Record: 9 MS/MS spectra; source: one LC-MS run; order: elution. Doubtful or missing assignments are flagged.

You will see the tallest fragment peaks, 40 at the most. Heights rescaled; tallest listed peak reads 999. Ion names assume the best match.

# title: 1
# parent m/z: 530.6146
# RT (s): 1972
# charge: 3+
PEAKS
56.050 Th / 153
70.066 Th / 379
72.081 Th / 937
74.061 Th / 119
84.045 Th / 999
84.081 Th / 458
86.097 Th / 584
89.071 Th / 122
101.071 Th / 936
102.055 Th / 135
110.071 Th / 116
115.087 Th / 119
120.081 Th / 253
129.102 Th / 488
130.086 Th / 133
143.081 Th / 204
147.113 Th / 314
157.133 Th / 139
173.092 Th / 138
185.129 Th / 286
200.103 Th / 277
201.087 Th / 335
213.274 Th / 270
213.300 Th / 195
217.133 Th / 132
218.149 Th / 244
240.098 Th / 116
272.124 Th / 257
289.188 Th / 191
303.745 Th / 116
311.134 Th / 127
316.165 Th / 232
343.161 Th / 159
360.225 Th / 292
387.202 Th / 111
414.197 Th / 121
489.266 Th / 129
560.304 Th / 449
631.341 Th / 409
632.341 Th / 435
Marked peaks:
- y1 +K, 147.11
- y1^2+, 74.06
- y2 +A, 218.15
- y3 +A, 289.19
- y4 +A, 360.23
- y5 +E, 489.27
- y6 +A, 560.30
- y7 +A, 631.34
- b6, 632.34
- y1-18, 129.10
- y1-17, 130.09
- int AAE, 272.12
- int PFA, 316.17
- int AAEA, 343.16
- int PFAA, 387.20
- imm(P), 70.07
- imm(E-18), 84.05
- imm(K-17), 84.08
- imm(Q), 101.07
- imm(E), 102.06
- imm(F), 120.08
What it could be:
- KSTPFAAQQAAEAAAK | confident, 99%
PTMs: none; Formula: C69H112N20O23; Calculated monoisotopic mass: 1588.8209 Da; Cleavages seen: 8 of 15; From protein: Small ribosomal subunit protein uS11 (rpsK, A0A3F3H9W2); Taxon: Fructobacillus tropaeoli; Observed mass: 1588.822 Da

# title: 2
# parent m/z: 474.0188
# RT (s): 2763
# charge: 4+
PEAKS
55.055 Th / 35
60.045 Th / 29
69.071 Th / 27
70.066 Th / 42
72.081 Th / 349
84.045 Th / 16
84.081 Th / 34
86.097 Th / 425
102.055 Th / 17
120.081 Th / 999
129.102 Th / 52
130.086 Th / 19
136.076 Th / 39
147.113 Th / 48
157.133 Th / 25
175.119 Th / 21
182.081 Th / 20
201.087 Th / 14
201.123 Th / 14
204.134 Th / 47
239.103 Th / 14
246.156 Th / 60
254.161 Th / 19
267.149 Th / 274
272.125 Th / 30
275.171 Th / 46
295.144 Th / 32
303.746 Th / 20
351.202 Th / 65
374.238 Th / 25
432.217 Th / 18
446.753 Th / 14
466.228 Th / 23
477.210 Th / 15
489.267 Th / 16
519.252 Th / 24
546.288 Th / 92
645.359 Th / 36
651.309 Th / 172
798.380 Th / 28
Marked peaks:
- y1 +K, 147.11
- y2 +G, 204.13
- y3 +A, 275.17
- y4 +V, 374.24
- y5 +D, 489.27
- y6 +G, 546.29
- y7 +V, 645.36
- b2 +RP, 254.16
- b8^2+, 446.75
- y1-18, 129.10
- y1-17, 130.09
- int VGD, 272.13
- imm(S), 60.05
- imm(P), 70.07
- imm(V), 72.08
- imm(E-18), 84.05
- imm(K-17), 84.08
- imm(L/I), 86.10
- imm(E), 102.06
What it could be:
- RPKPNVAEVGSIVGDVAGK | confident, 99%
PTMs: none; Formula: C82H141N25O26; Calculated monoisotopic mass: 1892.0480 Da; Cleavages seen: 9 of 18; From protein: Ribose-phosphate pyrophosphokinase (prsA, A0A3F3HGJ3); Taxon: Fructobacillus tropaeoli; Observed mass: 1892.046 Da
Probable second peptide in the scan: FFGQDGFK (2+), giving b2 295.14, y3 351.20, y4 466.23, y6 651.31, y7 798.38

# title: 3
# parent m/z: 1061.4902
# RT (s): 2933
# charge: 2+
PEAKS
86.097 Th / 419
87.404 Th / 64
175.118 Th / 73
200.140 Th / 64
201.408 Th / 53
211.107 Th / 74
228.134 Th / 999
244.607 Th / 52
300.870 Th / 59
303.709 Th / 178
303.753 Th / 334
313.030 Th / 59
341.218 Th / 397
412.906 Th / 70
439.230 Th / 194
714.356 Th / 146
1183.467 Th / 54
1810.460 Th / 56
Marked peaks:
- y1 +R, 175.12
- y3 +TY, 439.23
- b2 +IN, 228.13
- b3 +I, 341.22
- b2-17, 211.11
- a2, 200.14
- imm(L/I), 86.10
What it could be:
- INILDTPGHEDFSEDTYR | possible, 60%
Observed mass: 2120.966 Da

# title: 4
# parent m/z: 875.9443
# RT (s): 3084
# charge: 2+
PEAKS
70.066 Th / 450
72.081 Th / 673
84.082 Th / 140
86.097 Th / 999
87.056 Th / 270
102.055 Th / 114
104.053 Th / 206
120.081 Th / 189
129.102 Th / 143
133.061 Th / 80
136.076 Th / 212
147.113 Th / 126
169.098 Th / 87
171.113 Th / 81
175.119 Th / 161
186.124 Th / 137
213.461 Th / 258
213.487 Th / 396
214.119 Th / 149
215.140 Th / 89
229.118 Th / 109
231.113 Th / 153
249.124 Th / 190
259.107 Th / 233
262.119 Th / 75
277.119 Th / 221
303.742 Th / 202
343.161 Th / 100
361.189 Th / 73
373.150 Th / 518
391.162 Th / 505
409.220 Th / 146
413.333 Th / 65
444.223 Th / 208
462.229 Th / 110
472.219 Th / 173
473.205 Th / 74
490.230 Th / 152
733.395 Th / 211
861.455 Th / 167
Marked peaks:
- y1 +R, 175.12
- y3 +AY, 409.22
- y6 +PQV, 733.40
- y8 +GA, 861.46
- b2 +EF, 277.12
- b3 +N, 391.16
- b4 +V, 490.23
- b2-18, 259.11
- b3-18, 373.15
- b4-18, 472.22
- b4-17, 473.21
- a1, 102.06
- a2, 249.12
- int AP, 169.10
- int VA, 171.11
- int NV-28, 186.12
- int NV, 214.12
- int VE, 229.12
- int FN, 262.12
- int NVE, 343.16
- int FNV, 361.19
- imm(P), 70.07
- imm(V), 72.08
- imm(N), 87.06
- imm(F), 120.08
- imm(Y), 136.08
What it could be:
- EFNVEATVGAPQVAYR | probable, 90%
PTMs: none; Formula: C78H119N21O25; Calculated monoisotopic mass: 1749.8686 Da; Cleavages seen: 7 of 15; From protein: Elongation factor G (fusA, A0A3F3HA15); Taxon: Fructobacillus tropaeoli; Observed mass: 1749.874 Da

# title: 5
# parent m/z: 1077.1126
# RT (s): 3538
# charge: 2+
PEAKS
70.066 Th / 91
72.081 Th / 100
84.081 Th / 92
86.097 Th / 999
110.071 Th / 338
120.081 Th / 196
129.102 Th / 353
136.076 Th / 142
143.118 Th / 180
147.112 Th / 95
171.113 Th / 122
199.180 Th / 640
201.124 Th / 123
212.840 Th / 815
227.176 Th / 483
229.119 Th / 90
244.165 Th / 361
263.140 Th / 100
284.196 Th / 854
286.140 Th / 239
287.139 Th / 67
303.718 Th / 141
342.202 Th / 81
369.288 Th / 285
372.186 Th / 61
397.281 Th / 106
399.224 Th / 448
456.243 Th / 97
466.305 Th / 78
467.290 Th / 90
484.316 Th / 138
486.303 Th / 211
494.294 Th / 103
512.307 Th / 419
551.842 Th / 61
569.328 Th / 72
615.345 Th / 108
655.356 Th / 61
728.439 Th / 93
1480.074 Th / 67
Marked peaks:
- y1 +K, 147.11
- y2 +P, 244.17
- y5 +GGK, 486.30
- y6 +E, 615.35
- b2 +II, 227.18
- b3 +G, 284.20
- b4 +I, 397.28
- b5 +D, 512.31
- y1-18, 129.10
- y12-18^2+, 569.33
- b5-18, 494.29
- a2, 199.18
- a4, 369.29
- a5, 484.32
- int IG-28, 143.12
- int IG, 171.11
- int ID-28, 201.12
- int ID, 229.12
- int GID, 286.14
- int IDL, 342.20
- int NSAV, 372.19
- int IGID, 399.22
- imm(P), 70.07
- imm(V), 72.08
- imm(K-17), 84.08
- imm(L/I), 86.10
What it could be:
- IIGIDLGTTNSAVAVLEGGKPK | probable, 90%
PTMs: none; Formula: C95H165N25O31; Calculated monoisotopic mass: 2152.2103 Da; Cleavages seen: 8 of 21; From protein: Chaperone protein DnaK (dnaK, A0ABN9YJH5); Taxon: Fructobacillus tropaeoli; Observed mass: 2152.211 Da

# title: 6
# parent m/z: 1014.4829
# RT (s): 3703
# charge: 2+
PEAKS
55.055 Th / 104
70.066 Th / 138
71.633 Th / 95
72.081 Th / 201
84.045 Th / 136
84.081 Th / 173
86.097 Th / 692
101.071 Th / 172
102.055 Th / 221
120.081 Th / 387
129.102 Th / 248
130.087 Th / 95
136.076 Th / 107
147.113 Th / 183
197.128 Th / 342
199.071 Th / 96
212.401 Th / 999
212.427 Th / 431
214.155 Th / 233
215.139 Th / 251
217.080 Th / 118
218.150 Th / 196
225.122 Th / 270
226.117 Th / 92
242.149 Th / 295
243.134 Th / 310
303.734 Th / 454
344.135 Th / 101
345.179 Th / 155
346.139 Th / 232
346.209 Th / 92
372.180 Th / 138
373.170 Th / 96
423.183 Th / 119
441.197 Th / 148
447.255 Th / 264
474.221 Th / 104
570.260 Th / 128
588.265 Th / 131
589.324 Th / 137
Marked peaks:
- y1 +K, 147.11
- y2 +A, 218.15
- y3 +Q, 346.21
- y4 +T, 447.26
- y6 +AA, 589.32
- b2 +EL, 243.13
- b3 +E, 372.18
- y1-18, 129.10
- y1-17, 130.09
- b2-18, 225.12
- b4-18, 441.20
- b5-18, 588.27
- a1, 102.06
- a2, 215.14
- int GSDL, 373.17
- imm(E-18), 84.05
- imm(K-17), 84.08
- imm(L/I), 86.10
- imm(Q), 101.07
- imm(F), 120.08
What it could be:
- ELESFAQFGSDLDAATQAK | probable, 90%
PTMs: none; Formula: C88H134N22O33; Calculated monoisotopic mass: 2026.9484 Da; Cleavages seen: 7 of 18; From protein: ATP synthase subunit alpha (atpA, A0A3F3HG85); Taxon: Fructobacillus tropaeoli; Observed mass: 2026.951 Da

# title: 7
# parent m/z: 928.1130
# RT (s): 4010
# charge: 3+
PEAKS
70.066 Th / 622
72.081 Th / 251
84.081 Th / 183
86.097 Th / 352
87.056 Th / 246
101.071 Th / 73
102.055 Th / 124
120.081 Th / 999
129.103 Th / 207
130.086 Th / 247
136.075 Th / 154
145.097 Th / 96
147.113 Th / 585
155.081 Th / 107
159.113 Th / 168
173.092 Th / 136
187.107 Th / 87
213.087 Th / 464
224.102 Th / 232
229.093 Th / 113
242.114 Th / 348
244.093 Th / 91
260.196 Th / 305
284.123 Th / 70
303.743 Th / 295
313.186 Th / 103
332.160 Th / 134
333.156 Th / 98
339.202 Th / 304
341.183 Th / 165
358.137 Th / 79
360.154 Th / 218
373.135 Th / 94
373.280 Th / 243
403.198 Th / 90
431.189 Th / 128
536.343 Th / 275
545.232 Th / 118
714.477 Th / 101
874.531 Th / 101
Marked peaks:
- y1 +K, 147.11
- y2 +I, 260.20
- y3 +L, 373.28
- y4 +Y, 536.34
- y7 +PLQ, 874.53
- b2 +AT, 173.09
- y1-18, 129.10
- y1-17, 130.09
- b2-18, 155.08
- b3-18, 242.11
- b4-18, 341.18
- a2, 145.10
- int SV-28, 159.11
- int SV, 187.11
- int PD, 213.09
- int NN, 229.09
- int NE, 244.09
- int APD, 284.12
- int FAN, 333.16
- int PLQ, 339.20
- int NNE, 358.14
- int PDF, 360.15
- int NEE, 373.14
- int FAPD, 431.19
- int PDFAN, 545.23
- imm(P), 70.07
- imm(V), 72.08
- imm(K-17), 84.08
- imm(L/I), 86.10
- imm(N), 87.06
- imm(Q), 101.07
- imm(E), 102.06
- imm(F), 120.08
- imm(Y), 136.08
What it could be:
- ATSVGDEGGFAPDFANNEEPLQYLIK | possible, 60%
Observed mass: 2781.317 Da

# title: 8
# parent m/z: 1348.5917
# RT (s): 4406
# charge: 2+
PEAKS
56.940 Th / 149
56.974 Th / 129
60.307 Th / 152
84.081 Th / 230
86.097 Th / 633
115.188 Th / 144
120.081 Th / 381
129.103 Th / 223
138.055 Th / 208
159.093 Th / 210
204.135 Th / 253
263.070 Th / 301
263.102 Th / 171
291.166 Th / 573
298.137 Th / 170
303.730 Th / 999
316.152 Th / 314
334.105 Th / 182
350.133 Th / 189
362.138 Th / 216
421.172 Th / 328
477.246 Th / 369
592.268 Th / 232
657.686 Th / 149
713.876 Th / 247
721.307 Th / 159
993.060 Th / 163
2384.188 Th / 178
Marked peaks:
- y2 +GK, 204.14
- y3 +S, 291.17
- y4 +W, 477.25
- y5 +D, 592.27
- y6 +E, 721.31
- b3 +ISD, 316.15
- y1-18, 129.10
- b3-18, 298.14
- int M(ox)D, 263.07
- int DF, 263.10
- int AM(ox)D, 334.11
- int SDF, 350.13
- int M(ox)DV, 362.14
- int SDFA, 421.17
- imm(K-17), 84.08
- imm(L/I), 86.10
- imm(F), 120.08
- imm(W), 159.09
What it could be:
- ISDFAM(ox)DVYEEEVGLFNEDWSGK | probable, 90%
PTMs: oxidation on M6; Formula: C120H170N26O43S; Calculated monoisotopic mass: 2695.1636 Da; Cleavages seen: 6 of 22; From protein: D-lactate dehydrogenase (FTRO_0060350, A0A3F3HFV6); Taxon: Fructobacillus tropaeoli; Observed mass: 2695.169 Da

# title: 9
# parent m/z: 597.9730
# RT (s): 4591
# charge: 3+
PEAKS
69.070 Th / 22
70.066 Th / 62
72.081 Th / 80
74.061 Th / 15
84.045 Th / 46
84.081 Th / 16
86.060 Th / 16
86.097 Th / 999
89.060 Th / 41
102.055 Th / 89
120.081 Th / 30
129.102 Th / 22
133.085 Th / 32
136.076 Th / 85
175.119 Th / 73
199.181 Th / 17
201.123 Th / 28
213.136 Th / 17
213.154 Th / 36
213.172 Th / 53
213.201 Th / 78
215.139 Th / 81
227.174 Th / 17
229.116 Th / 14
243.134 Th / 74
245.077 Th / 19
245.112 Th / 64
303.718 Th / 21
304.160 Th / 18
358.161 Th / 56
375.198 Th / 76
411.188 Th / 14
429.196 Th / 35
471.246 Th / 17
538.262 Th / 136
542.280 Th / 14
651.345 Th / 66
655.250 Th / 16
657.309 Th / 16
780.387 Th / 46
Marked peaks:
- y1 +R, 175.12
- y2 +E, 304.16
- y3 +A, 375.20
- y4 +Y, 538.26
- y5 +L, 651.35
- y6 +E, 780.39
- b2 +IE, 243.13
- b3 +D, 358.16
- b4 +I, 471.25
- b5 +A, 542.28
- b6 +D, 657.31
- a2, 215.14
- int LL-28, 199.18
- int DI-28, 201.12
- int LL, 227.17
- int DI, 229.12
- int ED, 245.08
- int EDIA, 429.20
- imm(E-18), 84.05
- imm(L/I), 86.10
- imm(E), 102.06
- imm(Y), 136.08
What it could be:
- IEDIADELLELYAER | confident, 99%
PTMs: none; Formula: C79H126N18O29; Calculated monoisotopic mass: 1790.8938 Da; Cleavages seen: 11 of 14; From protein: Transcription-repair-coupling factor (mfd, A0ABM9MTP8); Taxon: Fructobacillus tropaeoli; Observed mass: 1790.897 Da

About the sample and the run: Taxonomy: Fructobacillus tropaeoli. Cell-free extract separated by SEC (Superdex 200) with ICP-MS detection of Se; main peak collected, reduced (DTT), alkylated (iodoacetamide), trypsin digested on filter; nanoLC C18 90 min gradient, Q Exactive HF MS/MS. Sample conditions: strain: CRL 2034; material: cell-free extract; medium: MRSf; time: 24 h growth; extract: size-exclusion chromatography selenium peak fraction, trypsin digest. Digestion protease: trypsin. Instrument and fragmentation method: Q Exactive HF, HCD.